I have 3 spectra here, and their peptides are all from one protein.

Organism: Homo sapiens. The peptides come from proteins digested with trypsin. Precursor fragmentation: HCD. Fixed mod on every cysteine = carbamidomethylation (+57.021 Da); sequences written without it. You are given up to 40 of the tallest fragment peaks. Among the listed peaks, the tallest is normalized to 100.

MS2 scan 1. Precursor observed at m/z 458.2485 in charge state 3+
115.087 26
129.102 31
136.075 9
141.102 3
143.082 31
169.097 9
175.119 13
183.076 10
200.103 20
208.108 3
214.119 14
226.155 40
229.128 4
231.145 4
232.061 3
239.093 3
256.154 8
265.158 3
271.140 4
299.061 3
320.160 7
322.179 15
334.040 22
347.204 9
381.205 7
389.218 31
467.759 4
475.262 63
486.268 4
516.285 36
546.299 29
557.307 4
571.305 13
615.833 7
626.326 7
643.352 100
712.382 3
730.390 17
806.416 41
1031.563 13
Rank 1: AAAQPKYPAGATAR
Confidence in the match: 99%
Marked peaks: a2 at 115.087; imm. Y at 136.075; internal-PA-CO at 141.102; b2 at 143.082; internal-PA at 169.097; y1 at 175.119; internal-AQ at 200.103; b3 at 214.119; internal-PK at 226.155; y2-NH3 at 229.128; internal-AAQ at 271.140; y7++ at 322.179; y3 at 347.204; internal-PKY at 389.218; y9++ at 467.759; y5 at 475.262; internal-PKYP at 486.268; y10++ at 516.285; y6 at 546.299; internal-PKYPA at 557.307; y11-H2O++ at 571.305; y12++ at 615.833; y7-NH3 at 626.326; y7 at 643.352; b7-H2O at 712.382; b7 at 730.390; y8 at 806.416; y10 at 1031.563

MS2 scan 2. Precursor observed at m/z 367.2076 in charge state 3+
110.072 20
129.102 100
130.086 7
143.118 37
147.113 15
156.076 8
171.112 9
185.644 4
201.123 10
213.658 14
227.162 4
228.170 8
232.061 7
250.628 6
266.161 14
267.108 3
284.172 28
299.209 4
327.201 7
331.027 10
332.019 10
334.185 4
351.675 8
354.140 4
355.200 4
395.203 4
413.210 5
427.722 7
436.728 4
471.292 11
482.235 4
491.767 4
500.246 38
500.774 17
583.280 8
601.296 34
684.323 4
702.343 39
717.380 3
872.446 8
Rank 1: VKGITTSEHK
Confidence in the match: 99%
Marked peaks: imm. H at 110.072; y1-H2O at 129.102; y1-NH3 at 130.086; internal-GI-CO at 143.118; y1 at 147.113; internal-GI at 171.112; b2 at 228.170; y4++ at 250.628; y2-H2O at 266.161; internal-EH at 267.108; y2 at 284.172; internal-KGI at 299.209; y9+++ at 334.185; y6++ at 351.675; internal-SEH at 354.140; y3-H2O at 395.203; y3 at 413.210; y8-H2O++ at 427.722; y8++ at 436.728; y4-H2O at 482.235; y9-H2O++ at 491.767; y4 at 500.246; y9++ at 500.774; y5-H2O at 583.280; y5 at 601.296; y6-H2O at 684.323; y6 at 702.343; y8 at 872.446

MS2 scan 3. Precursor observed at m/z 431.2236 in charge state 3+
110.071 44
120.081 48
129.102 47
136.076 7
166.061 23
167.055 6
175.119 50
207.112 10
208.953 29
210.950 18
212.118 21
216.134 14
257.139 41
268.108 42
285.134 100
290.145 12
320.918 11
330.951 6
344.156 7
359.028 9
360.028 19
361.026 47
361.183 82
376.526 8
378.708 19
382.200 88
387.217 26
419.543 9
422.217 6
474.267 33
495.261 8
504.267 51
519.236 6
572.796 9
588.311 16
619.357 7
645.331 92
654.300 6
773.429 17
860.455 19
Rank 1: FHFSKGNIADR
Confidence in the match: 99%
Marked peaks: imm. H at 110.071; imm. F at 120.081; y1 at 175.119; internal-SK at 216.134; a2 at 257.139; b2 at 285.134; y2 at 290.145; y3-NH3 at 344.156; y3 at 361.183; y10+++ at 382.200; y7++ at 387.217; y8-NH3++ at 422.217; y4 at 474.267; y9-H2O++ at 495.261; y9++ at 504.267; b4 at 519.236; y10++ at 572.796; y5 at 588.311; y6 at 645.331; y7 at 773.429; y8 at 860.455

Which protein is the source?
P2X purinoceptor 2 (P2RX2, Q9UBL9).

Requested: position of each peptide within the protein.
AAAQPKYPAGATAR (2-15), VKGITTSEHK (82-91), FHFSKGNIADR (208-218).

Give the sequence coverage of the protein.
35 of 471 amino acid residues (7%).